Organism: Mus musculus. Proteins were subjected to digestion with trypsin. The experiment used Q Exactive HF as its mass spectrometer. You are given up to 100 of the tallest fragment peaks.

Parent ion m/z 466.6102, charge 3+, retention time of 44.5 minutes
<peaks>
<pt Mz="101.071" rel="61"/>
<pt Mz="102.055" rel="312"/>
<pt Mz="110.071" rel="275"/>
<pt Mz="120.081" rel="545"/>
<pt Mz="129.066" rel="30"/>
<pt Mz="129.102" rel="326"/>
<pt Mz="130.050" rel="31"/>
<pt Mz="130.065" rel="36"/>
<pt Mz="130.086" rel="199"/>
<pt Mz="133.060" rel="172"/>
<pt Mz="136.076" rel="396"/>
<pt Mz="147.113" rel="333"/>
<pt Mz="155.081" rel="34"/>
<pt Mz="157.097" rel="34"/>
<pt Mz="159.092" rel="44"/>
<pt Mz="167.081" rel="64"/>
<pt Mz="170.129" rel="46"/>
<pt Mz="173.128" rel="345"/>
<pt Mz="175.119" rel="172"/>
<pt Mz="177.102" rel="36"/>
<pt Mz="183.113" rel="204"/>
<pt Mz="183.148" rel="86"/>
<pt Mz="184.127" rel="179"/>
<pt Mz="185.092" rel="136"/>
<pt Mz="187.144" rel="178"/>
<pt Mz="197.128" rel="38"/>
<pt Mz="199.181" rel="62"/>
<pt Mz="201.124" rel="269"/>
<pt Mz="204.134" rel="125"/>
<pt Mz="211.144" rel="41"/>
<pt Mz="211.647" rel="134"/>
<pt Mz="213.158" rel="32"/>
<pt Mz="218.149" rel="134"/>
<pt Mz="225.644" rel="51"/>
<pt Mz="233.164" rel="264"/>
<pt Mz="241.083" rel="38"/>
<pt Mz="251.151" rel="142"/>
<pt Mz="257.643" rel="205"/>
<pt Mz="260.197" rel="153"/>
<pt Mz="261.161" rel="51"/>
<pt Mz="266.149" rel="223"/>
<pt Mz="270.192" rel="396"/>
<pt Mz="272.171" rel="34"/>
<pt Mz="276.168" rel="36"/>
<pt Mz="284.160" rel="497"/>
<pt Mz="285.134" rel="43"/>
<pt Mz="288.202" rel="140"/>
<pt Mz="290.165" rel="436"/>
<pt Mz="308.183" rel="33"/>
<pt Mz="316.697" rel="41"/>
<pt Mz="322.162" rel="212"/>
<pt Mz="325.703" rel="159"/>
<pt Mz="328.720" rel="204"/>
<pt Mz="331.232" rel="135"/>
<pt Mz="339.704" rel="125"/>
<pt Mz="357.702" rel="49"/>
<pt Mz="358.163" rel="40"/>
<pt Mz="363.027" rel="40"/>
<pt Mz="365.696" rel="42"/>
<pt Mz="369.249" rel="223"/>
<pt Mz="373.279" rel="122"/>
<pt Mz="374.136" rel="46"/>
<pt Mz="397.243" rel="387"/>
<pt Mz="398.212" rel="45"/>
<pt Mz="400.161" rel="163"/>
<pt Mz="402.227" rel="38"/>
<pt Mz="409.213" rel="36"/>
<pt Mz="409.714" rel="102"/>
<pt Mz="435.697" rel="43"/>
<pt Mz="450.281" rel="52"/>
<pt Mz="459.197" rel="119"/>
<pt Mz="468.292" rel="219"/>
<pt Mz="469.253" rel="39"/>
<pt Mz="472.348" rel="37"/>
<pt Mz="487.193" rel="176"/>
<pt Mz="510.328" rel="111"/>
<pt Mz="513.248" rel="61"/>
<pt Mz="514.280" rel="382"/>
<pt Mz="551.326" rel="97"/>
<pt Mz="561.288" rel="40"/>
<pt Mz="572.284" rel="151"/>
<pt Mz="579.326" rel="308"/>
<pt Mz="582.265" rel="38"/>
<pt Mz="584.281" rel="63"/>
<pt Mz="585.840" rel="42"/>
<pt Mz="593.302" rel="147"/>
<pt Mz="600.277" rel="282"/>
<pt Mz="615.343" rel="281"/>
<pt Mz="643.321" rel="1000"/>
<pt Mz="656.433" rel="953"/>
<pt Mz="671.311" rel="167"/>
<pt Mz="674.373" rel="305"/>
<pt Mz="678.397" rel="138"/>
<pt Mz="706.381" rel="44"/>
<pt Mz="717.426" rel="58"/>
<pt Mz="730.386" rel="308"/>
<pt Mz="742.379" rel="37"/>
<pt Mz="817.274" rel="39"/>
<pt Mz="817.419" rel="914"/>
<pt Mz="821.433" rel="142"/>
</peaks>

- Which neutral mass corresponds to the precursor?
  From (m/z − 1.00728) × 3 we get 1396.809 Da.

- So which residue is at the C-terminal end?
  That is lysine (K).

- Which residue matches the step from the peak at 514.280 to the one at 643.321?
  The residue matching the gap of 129.041 is glutamate (E), residue mass 129.043.

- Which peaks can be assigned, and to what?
  immonium E	102.055
y1-H2O	129.102
y1-NH3	130.086
y1	147.113
b3-H2O++	175.119
b3++	184.127
y3++	187.144
b4++	257.643
y2	260.197
internal VPS-H2O	266.149
b2	270.192
internal VPS	284.160
b5++	322.162
y6++	328.720
y7-H2O++	369.249
y3	373.279
internal PM(+15.99)E	374.136
internal PSVI	397.243
b4-CH4SO	450.281
y4	472.348
internal PSVIL	510.328
b4	514.280
b5-CH4SO	579.326
b5	643.321
y6	656.433
b7-H2O	821.433

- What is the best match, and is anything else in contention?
  RLPM(+15.99)EVPSVILK, 0.99

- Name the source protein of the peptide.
  Constitutive coactivator of PPAR-gamma-like protein 2 (Fam120c, Q8C3F2), residues 678 to 689.

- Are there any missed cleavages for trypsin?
  The enzyme failed to cut after R1, giving a count of 1.

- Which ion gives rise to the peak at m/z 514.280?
  The ion observed at m/z 514.280 is b4. It represents the first 4 residues (RLPM), charge 1+.